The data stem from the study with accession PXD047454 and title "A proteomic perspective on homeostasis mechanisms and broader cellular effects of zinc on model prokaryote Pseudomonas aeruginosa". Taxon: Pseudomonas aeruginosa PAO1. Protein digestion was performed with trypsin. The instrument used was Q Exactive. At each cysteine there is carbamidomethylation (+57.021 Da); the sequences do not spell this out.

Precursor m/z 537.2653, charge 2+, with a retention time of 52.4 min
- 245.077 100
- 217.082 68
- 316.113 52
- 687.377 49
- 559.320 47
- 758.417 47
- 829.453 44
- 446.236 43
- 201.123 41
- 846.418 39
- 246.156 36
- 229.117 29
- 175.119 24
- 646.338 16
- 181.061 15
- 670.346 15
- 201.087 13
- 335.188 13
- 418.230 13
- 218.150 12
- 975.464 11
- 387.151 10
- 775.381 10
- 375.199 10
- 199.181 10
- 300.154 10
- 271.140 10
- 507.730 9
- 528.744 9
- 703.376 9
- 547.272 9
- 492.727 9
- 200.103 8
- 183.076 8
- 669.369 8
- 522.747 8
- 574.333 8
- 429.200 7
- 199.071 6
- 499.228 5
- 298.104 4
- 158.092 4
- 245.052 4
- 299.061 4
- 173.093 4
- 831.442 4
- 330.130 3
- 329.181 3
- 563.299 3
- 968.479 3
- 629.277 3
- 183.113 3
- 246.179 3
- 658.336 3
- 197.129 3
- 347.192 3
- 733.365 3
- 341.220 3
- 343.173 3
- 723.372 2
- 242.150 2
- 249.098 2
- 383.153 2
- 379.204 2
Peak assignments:
y1 +R: 175.119
y2 +A: 246.156
y3 +E: 375.199
y4 +A: 446.236
y5 +I: 559.320
y6 +Q: 687.377
y7 +A: 758.417
y8 +A: 829.453
b2 +DE: 245.077
b3 +A: 316.113
b4 +A: 387.151
y1-NH3: 158.092
y6-H2O: 669.369
y6-NH3: 670.346
y6-H2O²⁺: 335.188
b3-H2O: 298.104
a2: 217.082
internal-EA-CO: 173.093
internal-EA-H2O: 183.076
internal-AQ: 200.103
internal-EA: 201.087
internal-QI: 242.150
internal-AAQ: 271.140
Candidate: DEAAQIAEAR
Reliability: 99%
Molecular formula: C43H72N14O18
Monoisotopic mass: 1072.5149 Da
Mass error: +1.1 ppm
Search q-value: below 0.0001
Protein: Probable FAD-dependent oxidoreductase PA4991 (PA4991, Q9HUH4)
Taxon: Pseudomonas aeruginosa
Stretches of unproven order: D1-E2
Probable co-eluting peptide: VEAEVEAEAK (2+), giving y2 218.150, b2 229.117, b3 300.154, y3 347.192, y4 418.230, b4 429.200, y5 547.272, y6 646.338, y7 775.381, y8 846.418, y9 975.464